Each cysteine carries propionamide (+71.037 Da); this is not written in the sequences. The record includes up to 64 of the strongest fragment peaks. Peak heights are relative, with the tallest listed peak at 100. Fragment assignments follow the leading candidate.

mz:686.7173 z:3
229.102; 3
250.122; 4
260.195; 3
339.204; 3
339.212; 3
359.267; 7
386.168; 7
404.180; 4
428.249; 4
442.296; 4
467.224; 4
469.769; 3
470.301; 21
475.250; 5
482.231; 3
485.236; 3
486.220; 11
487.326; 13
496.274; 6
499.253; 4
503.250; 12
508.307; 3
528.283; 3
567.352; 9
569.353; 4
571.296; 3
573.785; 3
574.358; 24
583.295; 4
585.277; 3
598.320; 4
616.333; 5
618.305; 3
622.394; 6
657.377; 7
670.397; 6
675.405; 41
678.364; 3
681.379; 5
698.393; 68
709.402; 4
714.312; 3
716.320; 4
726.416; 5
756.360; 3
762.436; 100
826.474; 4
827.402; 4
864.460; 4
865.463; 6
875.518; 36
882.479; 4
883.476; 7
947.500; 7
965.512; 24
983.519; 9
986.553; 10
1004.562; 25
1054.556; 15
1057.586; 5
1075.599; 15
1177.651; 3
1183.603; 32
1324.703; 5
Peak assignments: y8 762.44, b6 698.39, y7 675.41, y9 875.52, b11 1183.60, y10 1004.56, y6 574.36, y19^2 965.51, b4 470.30, y11 1075.60, b10 1054.56, y5 487.33, internal PSTAE 486.22, y10-H2O 986.55, b5 567.35, b9 983.52, y3 359.27, b19-H2O^2 947.50, b8-NH3 865.46, a6 670.40, y11-H2O 1057.59, b8 882.48, b8-H2O 864.46, b11-H2O^2 583.30, internal PM 229.10, y2 260.20
Candidates, best first:
* KVLEPMPSTAEISTSGAVLK | almost certain
Precursor mass error: +10.8 ppm; Share of listed intensity explained: 75%; Bond coverage: 14 of 19; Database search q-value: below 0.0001; Taxon: Homo sapiens; Neutral mass: 2057.130 Da

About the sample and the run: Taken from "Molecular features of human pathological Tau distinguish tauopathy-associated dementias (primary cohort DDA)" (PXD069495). The biological material was derived from Homo sapiens. The protease used was trypsin. Instrument: timsTOF Pro.